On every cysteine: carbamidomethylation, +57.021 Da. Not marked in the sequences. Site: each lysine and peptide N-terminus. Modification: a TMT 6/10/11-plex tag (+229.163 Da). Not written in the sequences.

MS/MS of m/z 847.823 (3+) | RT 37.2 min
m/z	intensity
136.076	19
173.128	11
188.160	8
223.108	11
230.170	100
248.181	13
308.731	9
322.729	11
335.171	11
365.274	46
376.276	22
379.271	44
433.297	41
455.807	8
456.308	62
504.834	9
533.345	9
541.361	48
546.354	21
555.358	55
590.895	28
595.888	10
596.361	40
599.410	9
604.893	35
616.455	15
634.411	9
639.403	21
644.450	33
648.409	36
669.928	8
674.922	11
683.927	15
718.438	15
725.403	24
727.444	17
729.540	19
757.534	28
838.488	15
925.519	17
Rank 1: GKLPGPTVSASYSLEYGK (secure, 99%)
Matched intensity: 76%; Backbone bonds with an ion: 15 of 17; Measured neutral mass: 2540.447 Da; Order taken from the database: G1-K2, P4-G5
Labelled peaks: 136.076 -> Imm-Y | 230.170 -> whole tag | 322.729 -> b(2)²⁺ | 376.276 -> y(1) | 379.271 -> b(3)²⁺ | 433.297 -> y(2) | 456.308 -> b(5)²⁺ | 504.834 -> b(6)²⁺ | 546.354 -> b(7)-H2O²⁺ | 555.358 -> b(7)²⁺ | 595.888 -> b(8)-H2O²⁺ | 596.361 -> y(3) | 604.893 -> b(8)²⁺ | 616.455 -> a(2) | 639.403 -> b(9)-H2O²⁺ | 644.450 -> b(2) | 648.409 -> b(9)²⁺ | 674.922 -> b(10)-H2O²⁺ | 683.927 -> b(10)²⁺ | 718.438 -> b(11)-H2O²⁺ | 725.403 -> y(4) | 727.444 -> b(11)²⁺ | 729.540 -> a(3) | 757.534 -> b(3) | 838.488 -> y(5) | 925.519 -> y(6)

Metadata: The biological material was derived from Rattus norvegicus. Conditions of this sample: material: whole brain. Proteins were digested with trypsin. Fragment spectra were generated by HCD and measured on Orbitrap Fusion.